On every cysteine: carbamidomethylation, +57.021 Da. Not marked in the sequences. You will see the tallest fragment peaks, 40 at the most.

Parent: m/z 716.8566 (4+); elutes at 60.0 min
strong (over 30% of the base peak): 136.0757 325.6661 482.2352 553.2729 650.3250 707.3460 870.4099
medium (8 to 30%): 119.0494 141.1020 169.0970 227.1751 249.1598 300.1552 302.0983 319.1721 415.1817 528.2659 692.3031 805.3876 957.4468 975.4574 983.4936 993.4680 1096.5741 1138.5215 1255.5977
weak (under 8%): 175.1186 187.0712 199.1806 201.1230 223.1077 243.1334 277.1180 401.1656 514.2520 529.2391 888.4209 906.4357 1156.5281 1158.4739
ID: DLYHYITSYVVDGEIIIYGPAYSGR (99%)
Formula: C134H194N30O40
Cleavages seen: 16 of 24
Protein: Pregnancy-specific beta-1-glycoprotein 1 (PSG1, P11464)
Position in protein: 74-98
Taxon: Homo sapiens
Observed mass: 2863.397 Da
Labelled peaks: 136.0757 immonium Y, 141.1020 internal PA-CO, 169.0970 internal PA, 175.1186 y1, 187.0712 internal GE, 199.1806 internal II-CO, 201.1230 a2, 227.1751 internal II, 243.1334 internal EI, 300.1552 internal GEI, 302.0983 internal DGE, 319.1721 y3, 325.6661 y6 2+, 401.1656 internal VDGE, 415.1817 internal DGEI, 482.2352 y4, 529.2391 b4, 553.2729 y5, 650.3250 y6, 692.3031 b5, 707.3460 y7, 805.3876 b6, 870.4099 y8, 888.4209 b7-H2O, 906.4357 b7, 975.4574 b8-H2O, 983.4936 y9, 993.4680 b8, 1096.5741 y10, 1138.5215 b9-H2O, 1156.5281 b9, 1255.5977 b10

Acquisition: The sample is from Homo sapiens. The proteins had been digested by trypsin. For these spectra the fragmentation method was HCD.